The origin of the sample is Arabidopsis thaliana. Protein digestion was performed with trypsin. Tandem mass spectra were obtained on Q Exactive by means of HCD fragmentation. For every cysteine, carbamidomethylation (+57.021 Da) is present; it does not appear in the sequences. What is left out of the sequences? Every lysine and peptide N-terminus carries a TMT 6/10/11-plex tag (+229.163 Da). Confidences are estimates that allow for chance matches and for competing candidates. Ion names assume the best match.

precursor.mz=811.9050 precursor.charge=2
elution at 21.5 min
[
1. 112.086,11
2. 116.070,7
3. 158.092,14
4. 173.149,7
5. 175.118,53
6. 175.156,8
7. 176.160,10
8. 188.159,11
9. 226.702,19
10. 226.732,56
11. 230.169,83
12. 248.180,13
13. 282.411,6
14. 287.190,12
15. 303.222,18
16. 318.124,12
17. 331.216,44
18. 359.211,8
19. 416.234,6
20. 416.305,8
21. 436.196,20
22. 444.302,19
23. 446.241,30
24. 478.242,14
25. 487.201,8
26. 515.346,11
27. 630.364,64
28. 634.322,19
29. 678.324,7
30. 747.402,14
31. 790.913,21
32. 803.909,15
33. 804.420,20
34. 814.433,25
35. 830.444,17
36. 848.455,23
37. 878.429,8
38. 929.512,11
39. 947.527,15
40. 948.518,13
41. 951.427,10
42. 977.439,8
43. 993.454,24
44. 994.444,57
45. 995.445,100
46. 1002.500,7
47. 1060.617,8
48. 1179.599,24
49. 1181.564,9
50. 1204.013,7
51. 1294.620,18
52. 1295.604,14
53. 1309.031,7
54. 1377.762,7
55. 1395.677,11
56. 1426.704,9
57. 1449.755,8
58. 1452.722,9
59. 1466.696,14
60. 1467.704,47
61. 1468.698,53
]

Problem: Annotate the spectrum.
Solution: 175.118: y1, 478.242: y4, 678.324: y6, 993.454: y9, 331.216: b1, 444.302: b2, 515.346: b3, 630.364: b4, 814.433: b6, 158.092: y1-NH3, 303.222: a1, 416.305: a2, 112.086: Imm-R-NH3, 230.169: cleaved tag

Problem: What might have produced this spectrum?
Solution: TLADPSMAEATMR (prob. 99%)

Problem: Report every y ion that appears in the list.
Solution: y1, y4, y6 and y9.

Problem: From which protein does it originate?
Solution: Pyruvate, phosphate dikinase regulatory protein 1, chloroplastic (RP1, O49562), residues 182 to 194; it is shared, with other genes numbering 3.

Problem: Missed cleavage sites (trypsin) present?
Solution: Zero.

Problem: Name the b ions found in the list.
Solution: b1, b2, b3, b4 and b6.